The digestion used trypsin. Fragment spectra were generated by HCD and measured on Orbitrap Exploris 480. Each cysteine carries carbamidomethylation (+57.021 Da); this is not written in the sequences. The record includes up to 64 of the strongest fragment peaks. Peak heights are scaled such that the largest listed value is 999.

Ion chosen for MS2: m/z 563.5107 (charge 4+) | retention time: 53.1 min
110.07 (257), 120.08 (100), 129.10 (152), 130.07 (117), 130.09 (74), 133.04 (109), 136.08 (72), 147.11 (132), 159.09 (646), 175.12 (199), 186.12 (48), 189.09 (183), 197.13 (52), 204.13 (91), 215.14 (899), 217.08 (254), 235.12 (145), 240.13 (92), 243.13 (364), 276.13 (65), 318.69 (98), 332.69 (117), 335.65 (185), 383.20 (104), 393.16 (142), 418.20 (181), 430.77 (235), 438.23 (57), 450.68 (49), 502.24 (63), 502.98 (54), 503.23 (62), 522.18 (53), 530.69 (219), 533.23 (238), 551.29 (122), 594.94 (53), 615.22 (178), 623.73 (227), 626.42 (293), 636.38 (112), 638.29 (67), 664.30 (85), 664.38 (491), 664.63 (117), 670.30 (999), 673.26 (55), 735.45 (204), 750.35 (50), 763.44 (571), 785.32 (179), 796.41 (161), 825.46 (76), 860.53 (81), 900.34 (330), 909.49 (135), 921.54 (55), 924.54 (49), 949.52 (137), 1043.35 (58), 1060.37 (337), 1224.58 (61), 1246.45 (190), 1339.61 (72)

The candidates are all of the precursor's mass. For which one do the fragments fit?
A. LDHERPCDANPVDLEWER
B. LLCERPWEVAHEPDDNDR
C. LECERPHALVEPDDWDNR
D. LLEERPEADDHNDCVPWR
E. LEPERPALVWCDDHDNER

Answer: E
Ion types: b and y; matched: 1 for A, 1 for B, 3 for C, 1 for D and 15 for E.

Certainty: 99%
Fragment ions: imm. H (110.07), imm. C(cam) (133.04), imm. W (159.09), y1 (175.12), a2 (215.14), b2 (243.13), y5++ (335.65), internal PER (383.20), y6++ (393.16), y3 (418.20), y7++ (450.68), y16++++ (502.98), y16++++ 13C (503.23), y8-NH3++ (522.18), y8++ (530.69), y4 (533.23), internal PERPA (551.29), y14+++ (594.94), y9-NH3++ (615.22), y9++ (623.73), internal PERPAL (664.38), y10++ (673.26), y6 (785.32), y7 (900.34), y8-NH3 (1043.35), y8 (1060.37), y9 (1246.45)